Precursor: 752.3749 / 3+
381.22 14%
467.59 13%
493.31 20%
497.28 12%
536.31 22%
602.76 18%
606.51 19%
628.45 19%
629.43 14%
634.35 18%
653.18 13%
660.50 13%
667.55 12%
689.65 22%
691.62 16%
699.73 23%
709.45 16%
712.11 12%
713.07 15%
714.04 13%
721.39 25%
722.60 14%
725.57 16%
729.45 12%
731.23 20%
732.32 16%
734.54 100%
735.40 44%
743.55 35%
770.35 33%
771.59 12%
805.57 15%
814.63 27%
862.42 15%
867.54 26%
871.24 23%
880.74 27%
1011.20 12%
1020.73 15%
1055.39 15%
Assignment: SQVSLLAASPAFSEGTNVDYAK
Assignment confidence: good
Modified residues: none; Monoisotopic mass: 2254.1117 Da; Precursor mass error: -3.9 ppm; Cleavages seen: 9 of 21; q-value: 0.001; Measured neutral mass: 2254.103 Da
Interpreted peaks:
381.22 14% y3
467.59 13% n/a
493.31 20% n/a
497.28 12% n/a
536.31 22% n/a
602.76 18% n/a
606.51 19% n/a
628.45 19% b6
629.43 14% n/a
634.35 18% n/a
653.18 13% n/a
660.50 13% n/a
667.55 12% n/a
689.65 22% n/a
691.62 16% n/a
699.73 23% n/a
709.45 16% y6
712.11 12% n/a
713.07 15% n/a
714.04 13% n/a
721.39 25% n/a
722.60 14% n/a
725.57 16% n/a
729.45 12% n/a
731.23 20% n/a
732.32 16% n/a
734.54 100% y14-18^2
735.40 44% n/a
743.55 35% y14^2
770.35 33% n/a
771.59 12% n/a
805.57 15% n/a
814.63 27% y16^2
862.42 15% n/a
867.54 26% y8
871.24 23% y17^2
880.74 27% b18^2
1011.20 12% n/a
1020.73 15% y20^2
1055.39 15% b21^2

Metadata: The proteins were cleaved with trypsin. The spectra come from LTQ Orbitrap Velos, and fragmentation was by CID. Fragment m/z values are accurate only to about 0.5.